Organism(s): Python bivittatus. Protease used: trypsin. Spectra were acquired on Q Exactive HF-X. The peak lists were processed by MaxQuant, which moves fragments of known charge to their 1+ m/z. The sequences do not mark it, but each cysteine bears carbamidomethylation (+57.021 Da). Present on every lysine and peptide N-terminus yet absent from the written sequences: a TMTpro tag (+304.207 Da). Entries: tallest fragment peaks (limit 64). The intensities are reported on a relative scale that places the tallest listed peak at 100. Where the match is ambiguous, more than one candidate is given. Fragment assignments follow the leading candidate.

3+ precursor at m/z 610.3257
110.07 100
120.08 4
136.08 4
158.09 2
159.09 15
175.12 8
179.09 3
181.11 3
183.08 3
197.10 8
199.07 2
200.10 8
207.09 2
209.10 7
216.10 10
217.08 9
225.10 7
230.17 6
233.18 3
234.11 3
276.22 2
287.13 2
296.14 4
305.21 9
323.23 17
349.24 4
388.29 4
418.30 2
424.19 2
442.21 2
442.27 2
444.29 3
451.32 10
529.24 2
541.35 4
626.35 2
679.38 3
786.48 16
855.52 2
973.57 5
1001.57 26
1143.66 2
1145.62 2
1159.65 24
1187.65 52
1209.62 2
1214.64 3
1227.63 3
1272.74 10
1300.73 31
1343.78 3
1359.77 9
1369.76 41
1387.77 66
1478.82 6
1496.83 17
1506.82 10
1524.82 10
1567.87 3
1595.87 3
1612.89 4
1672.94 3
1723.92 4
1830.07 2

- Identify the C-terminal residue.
  S, serine.

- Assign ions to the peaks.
  imm H 110.07, imm W 159.09, HA-CO internal 181.11, SH-CO internal 197.10, AQ internal 200.10, SH-H2O internal 207.09, HA internal 209.10, y2-H2O 216.10, y2-NH3 217.08, SH internal 225.10, y2 234.11, y3-H2O 287.13, SHA internal 296.14, cleaved tag 305.21, y4-H2O 424.19, y4 442.21, y5 529.24, b2-NH3 541.35, b4 786.48, a6 973.57, b6 1001.57, a7 1159.65, b7 1187.65, a8 1272.74, b8 1300.73, a9 1359.77, b9-H2O 1369.76, b9 1387.77, a10 1496.83, b10-H2O 1506.82, b10 1524.82, a11 1567.87, b11 1595.87, b12 1723.92

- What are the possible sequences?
  #1 RPIDSQWISHAQS, probability 99%

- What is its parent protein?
  Signal transducer and activator of transcription 5B (LOC103049078, A0A9F2Q3P9), residues 512 to 524.

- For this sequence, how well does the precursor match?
  Theoretical m/z 610.3257; mass error 0.0 ppm.